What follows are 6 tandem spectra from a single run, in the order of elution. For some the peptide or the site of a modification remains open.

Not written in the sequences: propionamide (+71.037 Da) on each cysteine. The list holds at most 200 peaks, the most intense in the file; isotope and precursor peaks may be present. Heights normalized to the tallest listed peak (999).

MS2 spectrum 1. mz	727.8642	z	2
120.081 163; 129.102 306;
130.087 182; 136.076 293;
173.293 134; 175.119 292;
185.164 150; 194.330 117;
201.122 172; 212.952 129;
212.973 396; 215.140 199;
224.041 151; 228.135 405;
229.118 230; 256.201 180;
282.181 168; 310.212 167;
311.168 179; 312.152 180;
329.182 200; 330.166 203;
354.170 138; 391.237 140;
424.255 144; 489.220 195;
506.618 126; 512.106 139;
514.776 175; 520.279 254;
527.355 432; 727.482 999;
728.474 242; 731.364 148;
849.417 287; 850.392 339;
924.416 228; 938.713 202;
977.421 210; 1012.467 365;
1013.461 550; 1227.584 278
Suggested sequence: VQTIYGGTN(deam)EIMK
Reliability: probable
Modifications: deamidation on N9
Formula: C63H103N15O22S
Precursor error: +1.1 ppm
Backbone bonds with an ion: 6 of 12
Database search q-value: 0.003
From protein: Long-chain specific acyl-CoA dehydrogenase, mitochondrial (ACADL, A0AAA9U0U6)
Protein positions: 410-422
Neutral mass: 1453.714 Da
Peak labels: 129.102 -> y1-H2O, 130.087 -> y1-NH3, 136.076 -> Y immonium, 228.135 -> b2, 311.168 -> b3-H2O, 312.152 -> b3-NH3, 329.182 -> b3, 391.237 -> y3, 424.255 -> b4-H2O, 520.279 -> y4, 850.392 -> y8, 1013.461 -> y9, 1227.584 -> y11

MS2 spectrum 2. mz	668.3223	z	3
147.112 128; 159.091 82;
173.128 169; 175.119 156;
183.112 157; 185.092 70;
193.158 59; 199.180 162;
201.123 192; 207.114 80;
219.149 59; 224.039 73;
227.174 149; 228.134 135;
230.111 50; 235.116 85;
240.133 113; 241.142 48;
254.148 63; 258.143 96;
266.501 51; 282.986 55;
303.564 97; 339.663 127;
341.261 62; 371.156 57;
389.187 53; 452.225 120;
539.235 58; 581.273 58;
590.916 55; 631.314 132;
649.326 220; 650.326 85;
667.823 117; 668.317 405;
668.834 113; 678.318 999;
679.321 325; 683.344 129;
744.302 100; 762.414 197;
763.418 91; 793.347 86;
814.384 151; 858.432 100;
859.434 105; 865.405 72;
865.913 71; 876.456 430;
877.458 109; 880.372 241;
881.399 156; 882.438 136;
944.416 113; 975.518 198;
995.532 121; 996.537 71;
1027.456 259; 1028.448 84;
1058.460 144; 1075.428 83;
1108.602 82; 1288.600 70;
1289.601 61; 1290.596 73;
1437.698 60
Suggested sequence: HPEVSVLNVFSDPEYNR selected as M+1
Reliability: probable
Modifications: none
Formula: C89H132N24O29
Backbone bonds with an ion: 11 of 16
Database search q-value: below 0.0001
From protein: Formiminotransferase cyclodeaminase N-terminal like (FTCDNL1, E1BL83)
Protein positions: 42-58
Neutral mass: 2001.945 Da (M+1 peak)
Peak labels: 175.119 -> y1, 228.134 -> internal LN, 235.116 -> b2, 339.663 -> y5++, 452.225 -> y3, 581.273 -> y4, 631.314 -> b6-H2O, 649.326 -> b6, 650.326 -> b6 isotope, 678.318 -> y5, 679.321 -> y5 isotope, 762.414 -> b7, 763.418 -> b7 isotope, 793.347 -> y6, 858.432 -> b8-H2O, 859.434 -> b8-NH3, 876.456 -> b8, 877.458 -> b8 isotope, 880.372 -> y7, 975.518 -> b9, 1027.456 -> y8

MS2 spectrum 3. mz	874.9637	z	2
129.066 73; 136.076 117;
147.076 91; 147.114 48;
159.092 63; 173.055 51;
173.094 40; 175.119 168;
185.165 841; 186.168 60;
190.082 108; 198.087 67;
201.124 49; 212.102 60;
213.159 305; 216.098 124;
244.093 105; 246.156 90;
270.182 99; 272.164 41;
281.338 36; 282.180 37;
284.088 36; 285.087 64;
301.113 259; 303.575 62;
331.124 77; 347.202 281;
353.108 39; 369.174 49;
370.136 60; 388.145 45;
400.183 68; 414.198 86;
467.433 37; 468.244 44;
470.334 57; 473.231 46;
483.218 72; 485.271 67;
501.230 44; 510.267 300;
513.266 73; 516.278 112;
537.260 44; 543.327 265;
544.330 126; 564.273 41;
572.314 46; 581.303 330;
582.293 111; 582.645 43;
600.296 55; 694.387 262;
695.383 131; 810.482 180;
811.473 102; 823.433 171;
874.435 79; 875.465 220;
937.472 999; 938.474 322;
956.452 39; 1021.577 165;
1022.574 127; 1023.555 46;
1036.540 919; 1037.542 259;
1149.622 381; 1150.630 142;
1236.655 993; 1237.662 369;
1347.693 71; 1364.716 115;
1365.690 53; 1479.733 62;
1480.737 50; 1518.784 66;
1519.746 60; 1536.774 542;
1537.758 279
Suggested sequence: VIGN(deam)QSLVNELAYTAR
Reliability: likely
Other contenders: VIGNQ(deam)SLVNELAYTAR [unlikely]
Neutral mass: 1747.913 Da
Peak labels (first sequence): 136.076 -> Y immonium, 173.055 -> internal GN(deam), 173.094 -> internal TA, 175.119 -> y1, 185.165 -> a2, 186.168 -> a2 isotope, 198.087 -> internal QS-H2O, 201.124 -> internal SL, 213.159 -> b2, 216.098 -> internal QS, 244.093 -> internal N(deam)Q, 246.156 -> y2, 270.182 -> b3, 301.113 -> internal GN(deam)Q, 331.124 -> internal N(deam)QS, 347.202 -> y3, 388.145 -> internal GN(deam)QS, 414.198 -> internal IGN(deam)Q, 485.271 -> a5, 510.267 -> y4, 513.266 -> b5, 564.273 -> y5-NH3, 581.303 -> y5, 582.293 -> b6-H2O, 600.296 -> b6, 694.387 -> y6, 823.433 -> y7, 937.472 -> y8, 938.474 -> y8 isotope, 1036.540 -> y9, 1037.542 -> y9 isotope, 1149.622 -> y10, 1150.630 -> y10 isotope, 1236.655 -> y11, 1237.662 -> y11 isotope, 1347.693 -> y12-NH3, 1364.716 -> y12, 1479.733 -> y13, 1480.737 -> y13 isotope, 1519.746 -> y14-NH3, 1536.774 -> y14

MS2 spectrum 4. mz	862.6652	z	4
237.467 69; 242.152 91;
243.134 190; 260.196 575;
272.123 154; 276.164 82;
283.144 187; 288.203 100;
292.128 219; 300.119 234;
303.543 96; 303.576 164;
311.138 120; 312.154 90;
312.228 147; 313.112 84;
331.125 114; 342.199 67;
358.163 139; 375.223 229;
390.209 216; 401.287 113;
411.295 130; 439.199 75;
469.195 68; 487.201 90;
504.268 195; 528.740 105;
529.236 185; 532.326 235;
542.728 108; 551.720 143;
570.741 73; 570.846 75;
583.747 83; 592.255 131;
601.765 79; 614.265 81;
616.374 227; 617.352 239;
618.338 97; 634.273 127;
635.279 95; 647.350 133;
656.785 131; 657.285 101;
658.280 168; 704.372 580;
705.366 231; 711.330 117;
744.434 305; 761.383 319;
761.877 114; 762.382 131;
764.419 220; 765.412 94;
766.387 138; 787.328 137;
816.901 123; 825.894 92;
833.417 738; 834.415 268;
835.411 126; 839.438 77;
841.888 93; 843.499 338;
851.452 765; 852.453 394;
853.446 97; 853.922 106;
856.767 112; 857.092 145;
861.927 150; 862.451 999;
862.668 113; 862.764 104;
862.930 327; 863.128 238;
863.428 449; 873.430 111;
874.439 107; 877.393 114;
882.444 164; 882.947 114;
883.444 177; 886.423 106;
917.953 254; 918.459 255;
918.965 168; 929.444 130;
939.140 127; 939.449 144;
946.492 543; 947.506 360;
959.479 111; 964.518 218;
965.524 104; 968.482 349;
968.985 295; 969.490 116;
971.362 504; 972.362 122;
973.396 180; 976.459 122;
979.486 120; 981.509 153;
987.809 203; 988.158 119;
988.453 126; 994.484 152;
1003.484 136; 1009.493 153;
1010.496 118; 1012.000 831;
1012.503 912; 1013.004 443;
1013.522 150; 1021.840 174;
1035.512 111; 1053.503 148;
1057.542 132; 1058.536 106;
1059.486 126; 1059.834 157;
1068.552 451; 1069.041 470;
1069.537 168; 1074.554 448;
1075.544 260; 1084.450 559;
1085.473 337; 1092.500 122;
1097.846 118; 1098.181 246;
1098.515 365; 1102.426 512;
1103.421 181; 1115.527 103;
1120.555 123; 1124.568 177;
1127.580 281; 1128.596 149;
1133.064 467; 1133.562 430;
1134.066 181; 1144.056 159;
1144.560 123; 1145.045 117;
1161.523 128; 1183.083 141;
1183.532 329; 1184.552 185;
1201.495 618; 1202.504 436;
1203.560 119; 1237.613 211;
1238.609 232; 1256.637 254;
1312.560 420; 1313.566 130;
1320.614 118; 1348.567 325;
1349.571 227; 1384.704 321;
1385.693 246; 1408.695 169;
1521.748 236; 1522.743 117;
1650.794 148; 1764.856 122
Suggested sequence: GVDNTFADELVELSTALEHQEYISFLEDLK with a sodium ion in place of a proton (+21.982 Da); the site is not settled
Reliability: probable
From protein: Complement component 1 Q subcomponent-binding protein, mitochondrial (C1QBP, Q3T0B6)
Protein positions: 243-272
Neutral mass: 3446.632 Da
Peak labels: 243.134 -> internal EL, 260.196 -> y2, 272.123 -> b3, 313.112 -> internal DNT-H2O, 331.125 -> internal DNT, 342.199 -> internal ELV, 375.223 -> y3, 469.195 -> b5-H2O, 504.268 -> y4, 617.352 -> y5, 634.273 -> b6, 635.279 -> b6 isotope, 761.383 -> y12++, 764.419 -> y6, 816.901 -> y13-H2O++, 825.894 -> y13++, 851.452 -> y7, 852.453 -> y7 isotope, 862.668 -> prec++++, 873.430 -> y14-H2O++, 882.444 -> y14++, 882.947 -> y14++ isotope, 883.444 -> y14++ 2nd isotope, 917.953 -> y15++, 918.459 -> y15++ isotope, 918.965 -> y15++ 2nd isotope, 959.479 -> y16-H2O++, 964.518 -> y8, 965.524 -> y8 isotope, 968.482 -> y16++, 968.985 -> y16++ isotope, 969.490 -> y16++ 2nd isotope, 971.362 -> b9, 972.362 -> b9 isotope, 987.809 -> y25+++, 1003.484 -> y17-NH3++, 1012.000 -> y17++, 1012.503 -> y17++ isotope, 1013.004 -> y17++ 2nd isotope, 1068.552 -> y18++, 1084.450 -> b10, 1097.846 -> y28+++, 1098.181 -> y28+++ isotope, 1098.515 -> y28+++ 2nd isotope, 1124.568 -> y19-NH3++, 1127.580 -> y9, 1133.064 -> y19++, 1133.562 -> y19++ isotope, 1134.066 -> y19++ 2nd isotope, 1183.532 -> b11, 1238.609 -> y10-H2O, 1256.637 -> y10, 1312.560 -> b12, 1313.566 -> b12 isotope, 1384.704 -> y11, 1521.748 -> y12, 1522.743 -> y12 isotope, 1650.794 -> y13

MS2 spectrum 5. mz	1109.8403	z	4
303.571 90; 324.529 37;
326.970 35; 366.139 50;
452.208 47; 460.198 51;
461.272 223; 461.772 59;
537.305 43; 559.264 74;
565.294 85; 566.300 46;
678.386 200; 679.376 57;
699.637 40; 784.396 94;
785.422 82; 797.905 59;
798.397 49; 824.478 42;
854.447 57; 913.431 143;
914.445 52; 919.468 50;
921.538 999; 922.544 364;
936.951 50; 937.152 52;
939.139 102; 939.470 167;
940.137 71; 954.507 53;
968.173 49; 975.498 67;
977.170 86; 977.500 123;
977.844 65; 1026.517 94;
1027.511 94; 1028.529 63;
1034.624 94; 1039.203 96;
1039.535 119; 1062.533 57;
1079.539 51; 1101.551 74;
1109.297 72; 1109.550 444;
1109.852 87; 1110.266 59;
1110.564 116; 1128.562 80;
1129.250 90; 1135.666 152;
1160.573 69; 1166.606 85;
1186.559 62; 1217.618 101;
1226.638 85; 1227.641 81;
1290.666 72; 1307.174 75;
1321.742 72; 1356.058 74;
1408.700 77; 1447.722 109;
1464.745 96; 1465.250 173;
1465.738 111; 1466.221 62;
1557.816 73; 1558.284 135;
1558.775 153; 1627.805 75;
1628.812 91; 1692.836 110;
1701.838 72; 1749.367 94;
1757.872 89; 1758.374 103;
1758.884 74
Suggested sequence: TKDDVLINSQTIEHIIQLVEEHGSDIWWTLPPEQLLPK selected as M+1
Reliability: likely
Other contenders: TKDDVLINSQTIEHIIQ(deam)LVEEHGSDIWWTLPPEQLLPK [unlikely]; TKDDVLIN(deam)SQTIEHIIQLVEEHGSDIWWTLPPEQLLPK [unlikely]
From protein: Isoleucine--tRNA ligase, mitochondrial (IARS2, G3MWG4)
Protein positions: 539-576
Neutral mass: 4435.332 Da (M+1 peak)
Peak labels (first sequence): 452.208 -> internal PPEQ, 460.198 -> b4, 461.272 -> y8++, 461.772 -> y8++ isotope, 559.264 -> b5, 565.294 -> internal PPEQL, 566.300 -> internal PPEQL isotope, 797.905 -> b14++, 824.478 -> y7, 854.447 -> b15++, 921.538 -> y8, 922.544 -> y8 isotope, 939.139 -> b25+++, 939.470 -> b25+++ isotope, 1034.624 -> y9, 1135.666 -> y10, 1217.618 -> y31+++, 1307.174 -> b23++, 1321.742 -> y11, 1464.745 -> b26++, 1465.250 -> b26++ isotope, 1692.836 -> b29-NH3++, 1749.367 -> b30-NH3++, 1757.872 -> b30++, 1758.374 -> b30++ isotope, 1758.884 -> b30++ 2nd isotope

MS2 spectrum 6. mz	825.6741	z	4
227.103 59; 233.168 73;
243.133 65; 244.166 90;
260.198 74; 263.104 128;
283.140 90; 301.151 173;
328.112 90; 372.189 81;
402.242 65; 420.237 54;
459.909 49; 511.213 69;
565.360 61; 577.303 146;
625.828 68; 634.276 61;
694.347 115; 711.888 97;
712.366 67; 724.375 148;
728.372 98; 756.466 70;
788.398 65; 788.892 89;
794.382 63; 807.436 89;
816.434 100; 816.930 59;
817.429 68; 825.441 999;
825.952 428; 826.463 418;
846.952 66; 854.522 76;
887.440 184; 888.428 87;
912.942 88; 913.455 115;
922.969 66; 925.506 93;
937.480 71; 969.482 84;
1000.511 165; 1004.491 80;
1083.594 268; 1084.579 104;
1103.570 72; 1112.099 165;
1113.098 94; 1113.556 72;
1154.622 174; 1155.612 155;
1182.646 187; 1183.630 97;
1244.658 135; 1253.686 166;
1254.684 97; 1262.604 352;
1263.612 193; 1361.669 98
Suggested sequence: NSVAPDDLYTPHSWLLHVVYAILNLYER selected as M+1
Reliability: probable
Modifications: none
Formula: C154H228N38O43
Backbone bonds with an ion: 7 of 27
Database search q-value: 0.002
From protein: Lanosterol synthase (LSS, P84466)
Protein positions: 278-305
Neutral mass: 3298.667 Da (M+1 peak)
Peak labels: 283.140 -> b3-H2O, 301.151 -> b3, 328.112 -> internal PDD, 372.189 -> b4, 694.347 -> y5, 807.436 -> y6, 1112.099 -> y18++, 1154.622 -> y9, 1253.686 -> y10, 1254.684 -> y10 isotope

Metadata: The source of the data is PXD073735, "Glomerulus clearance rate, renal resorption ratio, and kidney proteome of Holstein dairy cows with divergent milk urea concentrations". organism=Bos taurus. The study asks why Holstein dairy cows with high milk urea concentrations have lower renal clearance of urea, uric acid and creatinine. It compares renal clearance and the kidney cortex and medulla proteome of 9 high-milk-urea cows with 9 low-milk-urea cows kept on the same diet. enzyme=trypsin. Acquisition was done on Q Exactive HF.